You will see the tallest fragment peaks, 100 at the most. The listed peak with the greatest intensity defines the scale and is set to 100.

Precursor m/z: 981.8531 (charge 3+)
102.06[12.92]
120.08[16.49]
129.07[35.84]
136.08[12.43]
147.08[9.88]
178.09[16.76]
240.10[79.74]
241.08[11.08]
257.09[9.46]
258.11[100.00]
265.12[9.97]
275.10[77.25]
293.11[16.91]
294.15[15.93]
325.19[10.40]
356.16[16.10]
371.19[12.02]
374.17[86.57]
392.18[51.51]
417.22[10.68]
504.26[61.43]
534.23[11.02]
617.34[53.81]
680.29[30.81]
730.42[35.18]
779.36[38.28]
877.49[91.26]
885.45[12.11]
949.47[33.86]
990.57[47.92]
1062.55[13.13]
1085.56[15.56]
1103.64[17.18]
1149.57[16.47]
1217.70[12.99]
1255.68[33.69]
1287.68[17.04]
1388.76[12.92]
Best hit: EQLPESAYM[+15.9949]HQLLGLNLLFLLSQNR
P(correct): 90%
Calculated monoisotopic mass: 2942.5324 Da
Precursor mass error: +1.7 ppm
Share of listed intensity explained: 52%
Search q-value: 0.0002
Protein match: 26S proteasome non-ATPase regulatory subunit 8 (PSMD8, P48556)
Position in protein: 180-204
Taxon: Homo sapiens
Stretches of unproven order: E1-Q2, P4-L15, Q23-R25
Fragment matches: 258.11 b2, 877.49 y7, 240.10 b2-H2O, 504.26 y4, 617.34 y5, 990.57 y8, 730.42 y6, 1255.68 b22-NH3++, 1103.64 y9, 120.08 immonium F, 1217.70 y10, 102.06 a1, 136.08 immonium Y, 371.19 b3, 241.08 b2-NH3, 417.22 y3

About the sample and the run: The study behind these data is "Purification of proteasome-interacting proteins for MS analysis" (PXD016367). Material from Homo sapiens was analysed. The sample: strain: HCT116; material: cells; genotype: PSMD6-EGFP-3xFLAG knock-in (homozygous); treatment: formaldehyde cross-linking 0.2%; extract: anti-FLAG pull-down, FLAG peptide elution. enzyme=trypsin. Fragmentation: HCD; instrument: Q Exactive.